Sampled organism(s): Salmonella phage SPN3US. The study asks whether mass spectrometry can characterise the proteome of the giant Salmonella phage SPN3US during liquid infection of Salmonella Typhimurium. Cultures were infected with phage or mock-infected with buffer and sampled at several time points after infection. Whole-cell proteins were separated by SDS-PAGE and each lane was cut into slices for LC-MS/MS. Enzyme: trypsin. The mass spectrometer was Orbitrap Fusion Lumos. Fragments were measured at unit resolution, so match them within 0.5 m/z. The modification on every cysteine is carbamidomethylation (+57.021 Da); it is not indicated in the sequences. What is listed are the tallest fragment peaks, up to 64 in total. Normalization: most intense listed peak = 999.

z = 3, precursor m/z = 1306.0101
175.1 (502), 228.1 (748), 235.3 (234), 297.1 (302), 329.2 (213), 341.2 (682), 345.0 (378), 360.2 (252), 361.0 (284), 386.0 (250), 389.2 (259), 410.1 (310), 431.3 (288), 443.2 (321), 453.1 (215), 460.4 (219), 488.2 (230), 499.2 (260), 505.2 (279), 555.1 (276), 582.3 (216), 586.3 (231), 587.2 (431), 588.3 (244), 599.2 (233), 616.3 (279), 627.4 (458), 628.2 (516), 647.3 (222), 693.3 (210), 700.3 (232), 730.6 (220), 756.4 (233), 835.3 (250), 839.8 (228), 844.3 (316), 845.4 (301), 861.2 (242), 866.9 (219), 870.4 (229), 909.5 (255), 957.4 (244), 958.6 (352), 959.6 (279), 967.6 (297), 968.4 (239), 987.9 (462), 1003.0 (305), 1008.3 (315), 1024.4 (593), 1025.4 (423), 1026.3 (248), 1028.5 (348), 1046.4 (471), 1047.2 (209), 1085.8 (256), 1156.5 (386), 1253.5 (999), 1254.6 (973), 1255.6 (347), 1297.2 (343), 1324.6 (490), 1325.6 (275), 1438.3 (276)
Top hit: unknown
Measured neutral mass: 3915.008 Da